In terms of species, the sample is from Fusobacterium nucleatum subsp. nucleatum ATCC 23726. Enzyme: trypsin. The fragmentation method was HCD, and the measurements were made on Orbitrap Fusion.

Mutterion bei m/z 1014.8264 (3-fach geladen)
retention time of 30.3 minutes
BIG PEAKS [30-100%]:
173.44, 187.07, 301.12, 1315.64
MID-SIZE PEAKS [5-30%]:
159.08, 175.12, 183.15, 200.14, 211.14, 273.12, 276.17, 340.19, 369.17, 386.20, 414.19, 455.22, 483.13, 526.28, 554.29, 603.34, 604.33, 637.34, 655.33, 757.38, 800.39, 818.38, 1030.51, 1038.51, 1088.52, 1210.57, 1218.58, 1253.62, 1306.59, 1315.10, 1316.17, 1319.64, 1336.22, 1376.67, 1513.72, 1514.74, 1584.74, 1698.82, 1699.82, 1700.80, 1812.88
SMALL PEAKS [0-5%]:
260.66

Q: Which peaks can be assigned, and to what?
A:
175.12  y1 +R
276.17  y2 +T
603.34  y5 +VVE
1030.51  y9
1218.58  y11 +ST
1319.64  y12 +T
1376.67  y13 +G
1513.72  y14 +H
757.38  y14++
1584.74  y15 +A
1698.82  y16 +N
1038.51  y19++ +TYI
187.07  b2 +DA
301.12  b3 +N
414.19  b4 +I
159.08  a2
273.12  a3
386.20  a4
183.15  IP-CO internal
211.14  IP internal
340.19  PLE internal
655.33  PLEDVT internal
1699.82  y16 M+1

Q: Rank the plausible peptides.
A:
* DANIPLEDVTYINAHGTSTPTNDVVETR - near certain, 99%

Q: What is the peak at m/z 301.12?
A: Peak at m/z 301.12, assigned b3: the first 3 residues (DAN), charge 1+.

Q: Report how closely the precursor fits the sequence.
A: With a calculated m/z of 1014.8265, the error comes to -0.1 ppm.